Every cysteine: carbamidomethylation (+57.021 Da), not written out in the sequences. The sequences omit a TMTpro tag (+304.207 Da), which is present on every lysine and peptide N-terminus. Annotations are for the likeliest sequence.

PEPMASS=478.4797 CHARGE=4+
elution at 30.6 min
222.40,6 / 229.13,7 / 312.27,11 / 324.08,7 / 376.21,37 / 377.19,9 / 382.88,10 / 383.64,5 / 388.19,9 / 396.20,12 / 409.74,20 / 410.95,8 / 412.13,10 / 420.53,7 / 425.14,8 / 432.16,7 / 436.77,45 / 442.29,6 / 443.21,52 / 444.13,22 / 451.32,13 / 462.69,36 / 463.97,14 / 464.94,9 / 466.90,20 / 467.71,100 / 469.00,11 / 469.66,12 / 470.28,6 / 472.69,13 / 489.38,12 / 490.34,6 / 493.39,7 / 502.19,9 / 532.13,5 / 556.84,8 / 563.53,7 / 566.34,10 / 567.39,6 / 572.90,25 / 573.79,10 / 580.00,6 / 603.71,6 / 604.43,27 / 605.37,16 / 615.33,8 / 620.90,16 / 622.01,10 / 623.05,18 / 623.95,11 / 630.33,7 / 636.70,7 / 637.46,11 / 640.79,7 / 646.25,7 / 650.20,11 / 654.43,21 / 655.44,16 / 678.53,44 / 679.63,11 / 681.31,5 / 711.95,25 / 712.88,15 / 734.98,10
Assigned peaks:
* 312.27 = y(2)
* 443.21 = y(3)
* 572.90 = y(9)²⁺
* 654.43 = y(10)²⁺
* 436.77 = y(10)³⁺
* 711.95 = y(11)²⁺
* 376.21 = b(1)
* 489.38 = b(2)
* 604.43 = b(3)
* 650.20 = b(8)²⁺
* 678.53 = b(9)²⁺
* 734.98 = b(10)²⁺
* 377.19 = b(1) 13C
Proposed peptides:
1. ALDYCHSM(+15.99)GIMHR	95%
Modified residues: oxidation on M8; Molecular formula: C74[13C]7H128N22[15N]2O23S3; Theoretical neutral mass: 1909.8922 Da; Explained intensity: 35%; Residues the ladder does not order: C5-M8, H12-R13

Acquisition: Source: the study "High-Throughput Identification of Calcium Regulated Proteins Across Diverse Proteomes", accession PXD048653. The analysed material came from Homo sapiens. Sample conditions: strain: HEK293T; material: cell lysate, soluble fraction after heating; treatment: thermal gradient 42-62 °C (PISA); fraction: 3. Protease: trypsin. Instrument: Orbitrap Eclipse; fragmentation: CID. Fragment masses are of low resolution, good to about 0.5 m/z.